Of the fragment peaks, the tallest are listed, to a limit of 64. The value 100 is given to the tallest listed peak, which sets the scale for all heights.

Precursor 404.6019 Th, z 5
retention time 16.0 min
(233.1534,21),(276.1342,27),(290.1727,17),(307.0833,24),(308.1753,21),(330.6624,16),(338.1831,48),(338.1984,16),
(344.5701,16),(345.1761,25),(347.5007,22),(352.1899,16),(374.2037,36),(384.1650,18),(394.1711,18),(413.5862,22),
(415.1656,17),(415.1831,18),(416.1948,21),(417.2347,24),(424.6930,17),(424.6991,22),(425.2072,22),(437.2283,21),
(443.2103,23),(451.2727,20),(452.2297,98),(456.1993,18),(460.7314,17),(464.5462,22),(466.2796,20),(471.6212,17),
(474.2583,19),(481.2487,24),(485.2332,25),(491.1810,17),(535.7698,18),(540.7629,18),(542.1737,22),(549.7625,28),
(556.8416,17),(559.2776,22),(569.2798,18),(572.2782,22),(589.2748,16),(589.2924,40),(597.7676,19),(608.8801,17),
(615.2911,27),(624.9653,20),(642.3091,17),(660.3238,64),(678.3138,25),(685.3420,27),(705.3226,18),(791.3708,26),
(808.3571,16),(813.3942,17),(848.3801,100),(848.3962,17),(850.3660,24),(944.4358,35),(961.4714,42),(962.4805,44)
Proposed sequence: LGHHTPFMHLGMAHNYR
Est. probability: 0.99
Other candidates: n/a
Modified residues: none
Formula: C90H131N29O21S2
Theoretical neutral mass: 2017.9516 Da
Precursor error: +10.6 ppm
Explained intensity: 38%
Backbone bonds with an ion: 10 of 16
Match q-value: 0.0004
Protein match: Alpha-aminoadipic semialdehyde synthase, mitochondrial (Aass, Q99K67)
Location: 173-189
Protein's organism: Mus musculus
Residues whose order the peaks leave open: L1-H3, H4-F7, Y16-R17
Fragment ions:
- b3, 308.1753
- y5(2+), 330.6624
- y2, 338.1831
- y7(2+), 424.6930
- y3, 452.2297
- y9(2+), 549.7625
- y4, 589.2924
- y10(2+), 615.2911
- y5, 660.3238
- y6, 791.3708
- y7, 848.3801
- y8-NH3, 944.4358
- y8, 961.4714
- y8 isotope, 962.4805

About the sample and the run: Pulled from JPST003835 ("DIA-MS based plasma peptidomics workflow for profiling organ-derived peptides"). The sample material stems from Mus musculus. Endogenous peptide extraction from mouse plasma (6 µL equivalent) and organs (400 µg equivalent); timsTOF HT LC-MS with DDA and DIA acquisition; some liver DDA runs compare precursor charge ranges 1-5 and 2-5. The samples were not digested with a protease. The experiment used timsTOF HT as its mass spectrometer.